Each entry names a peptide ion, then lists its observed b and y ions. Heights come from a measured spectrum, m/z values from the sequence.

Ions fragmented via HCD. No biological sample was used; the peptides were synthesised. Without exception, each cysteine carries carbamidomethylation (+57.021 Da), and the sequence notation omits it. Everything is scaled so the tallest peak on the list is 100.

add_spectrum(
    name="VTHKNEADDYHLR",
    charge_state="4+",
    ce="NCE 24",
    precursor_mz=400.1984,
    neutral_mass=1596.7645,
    mz=[175.119,201.123,213.135,288.203,294.666,352.180,355.185,390.704,409.693,420.870,425.262,445.212,448.217,466.557,500.239,505.731,509.733,566.755,588.325,630.802,703.352,818.379,889.416,1132.502],
    y=[6,8,13,12,49,10,2,4,9,3,14,11,1,79,100,16,4,5,7,20,5,8,1,2],
    ion=["y1+","b2+","y3++","y2+","y4++","y5++","b6++","b7++","y6++","y10+++","y3+","y7++","b8++","y11+++","y12+++","b9++","y8++","y9++","y4+","y10++","y5+","y6+","y7+","y9+"]
)

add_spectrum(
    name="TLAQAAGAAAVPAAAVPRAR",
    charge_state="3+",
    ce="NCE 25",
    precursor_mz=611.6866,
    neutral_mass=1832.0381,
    mz=[215.139,286.176,414.235,454.775,485.272,504.309,539.828,556.309,575.346,610.865,613.330,639.375,674.894,684.367,710.413,755.405,774.442,809.960,908.542],
    y=[28,9,9,8,11,6,20,6,30,18,2,100,95,2,86,2,32,55,5],
    ion=["b2+","b3+","b4+","y9++","b5+","y10++","y11++","b6+","y12++","y13++","b7+","y14++","y15++","b8+","y16++","b9+","y17++","y18++","y9+"]
)

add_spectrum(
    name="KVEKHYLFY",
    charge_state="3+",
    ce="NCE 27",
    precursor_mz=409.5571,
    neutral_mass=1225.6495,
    mz=[182.081,228.171,329.150,357.213,393.219,449.761,485.308,523.295,549.785,622.367,785.430,898.515],
    y=[100,11,12,4,7,29,4,37,2,5,7,8],
    ion=["y1+","b2+","y2+","b3+","b6++","b7++","b4+","b8++","y8++","b5+","b6+","b7+"]
)

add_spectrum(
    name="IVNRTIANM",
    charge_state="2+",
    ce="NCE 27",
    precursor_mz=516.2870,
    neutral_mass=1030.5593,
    mz=[150.058,213.160,264.101,292.679,335.138,349.221,384.740,441.761,483.304,584.352,697.436,705.371,768.473,819.414,882.516,918.483],
    y=[34,30,37,3,12,4,3,7,6,13,51,6,100,97,59,29],
    ion=["y1+","b2+","y2+","b5++","y3+","b6++","b7++","b8++","b4+","b5+","b6+","y6+","b7+","y7+","b8+","y8+"]
)

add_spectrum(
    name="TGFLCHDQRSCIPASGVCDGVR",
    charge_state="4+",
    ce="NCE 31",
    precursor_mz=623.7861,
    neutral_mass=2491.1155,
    mz=[159.076,175.119,274.187,303.637,306.145,331.209,353.171,425.198,446.236,454.861,492.555,509.243,524.906,548.585,601.772,606.266,645.800,681.788,705.335,716.318,738.330,762.356,786.856,822.375,831.345,849.388,865.891,894.401,920.425,943.935,959.404,1017.478,1475.652],
    y=[5,11,2,20,6,30,4,1,28,4,3,4,2,2,3,100,1,38,10,3,62,14,5,15,7,21,4,28,4,5,1,3,4],
    ion=["b2+","y1+","y2+","y5++","b3+","y3+","y6++","y8++","y4+","b11+++","b12+++","y10++","b13+++","b14+++","b10++","y5+","y12++","b11++","y6+","b6+","b12++","y7+","b13++","b14++","b7+","y8+","b15++","b16++","y9+","b17++","b8+","y10+","b12+"]
)

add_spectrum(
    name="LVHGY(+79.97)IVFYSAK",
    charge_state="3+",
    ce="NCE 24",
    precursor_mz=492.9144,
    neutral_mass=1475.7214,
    mz=[147.113,213.160,218.150,234.626,305.182,308.160,325.639,350.219,357.695,382.181,431.715,468.245,615.314,632.792,650.270,682.326,714.382,763.354,862.422,1009.491],
    y=[9,3,5,3,19,29,3,4,7,6,4,58,100,5,39,11,24,86,46,3],
    ion=["y1+","b2+","y2+","y4++","y3+","y5++","b5++","b3+","y6++","b6++","b7++","y4+","y5+","y10++","b5+","y11++","y6+","b6+","b7+","b8+"]
)

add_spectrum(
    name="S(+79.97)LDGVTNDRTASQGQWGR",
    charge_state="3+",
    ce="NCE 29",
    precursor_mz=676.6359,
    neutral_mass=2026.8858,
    mz=[175.119,232.140,281.090,396.117,418.220,453.138,573.792,603.300,631.305,688.327,731.358,738.851,788.385,816.896,818.390,874.409,889.427,930.951],
    y=[4,2,4,3,3,2,6,8,5,17,5,100,20,84,11,71,3,4],
    ion=["y1+","y2+","b2+","b3+","y3+","b4+","y10++","y5+","y11++","y12++","y6+","y13++","y14++","y15++","y7+","y16++","y8+","y17++"]
)

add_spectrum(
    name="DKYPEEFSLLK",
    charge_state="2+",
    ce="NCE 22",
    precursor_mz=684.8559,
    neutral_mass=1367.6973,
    mz=[147.113,244.129,260.197,407.193,460.313,481.763,563.295,607.381,627.342,633.288,736.424,762.330,865.467,962.519,1109.515,1125.583,1222.599],
    y=[5,56,3,77,2,3,21,4,18,2,2,2,2,100,2,37,3],
    ion=["y1+","b2+","y2+","b3+","y4+","y8++","y9++","y5+","y10++","b5+","y6+","b6+","y7+","y8+","b9+","y9+","b10+"]
)

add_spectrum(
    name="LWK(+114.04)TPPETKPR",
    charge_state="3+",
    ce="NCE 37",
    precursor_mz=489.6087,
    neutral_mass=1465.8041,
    mz=[175.119,251.161,272.172,300.171,364.208,370.708,400.267,412.735,463.259,501.314,542.309,584.328,630.357,643.356,727.410,740.409,824.462,925.510,1167.648],
    y=[11,5,57,13,35,1,12,82,8,52,8,1,29,8,100,1,85,20,1],
    ion=["y1+","y4++","y2+","b2+","y6++","b5++","y3+","y7++","y8++","y4+","b3+","y9++","y5+","b4+","y6+","b5+","y7+","y8+","y9+"]
)

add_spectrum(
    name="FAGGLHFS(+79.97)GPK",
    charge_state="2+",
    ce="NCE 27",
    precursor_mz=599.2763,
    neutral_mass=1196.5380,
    mz=[147.113,219.113,244.166,276.134,301.187,333.156,376.660,446.240,490.223,525.742,583.299,730.367,752.313,922.418,979.440,1050.477],
    y=[23,100,26,18,38,30,11,15,84,63,36,17,49,11,80,17],
    ion=["y1+","b2+","y2+","b3+","y3+","b4+","y6++","b5+","y9++","y10++","b6+","b7+","y6+","y8+","y9+","y10+"]
)

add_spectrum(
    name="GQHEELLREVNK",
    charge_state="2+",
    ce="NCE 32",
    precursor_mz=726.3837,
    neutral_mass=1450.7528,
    mz=[147.113,186.087,261.156,323.146,452.189,482.254,546.775,596.309,633.844,645.368,653.331,758.452,871.536,1000.579,1092.543,1129.621,1191.612,1266.680],
    y=[29,12,38,35,25,6,21,6,100,19,32,21,21,50,9,65,27,29],
    ion=["y1+","b2+","y2+","b3+","b4+","b8++","b9++","b10++","y10++","y5+","b11++","y6+","y7+","y8+","b9+","y9+","b10+","y10+"]
)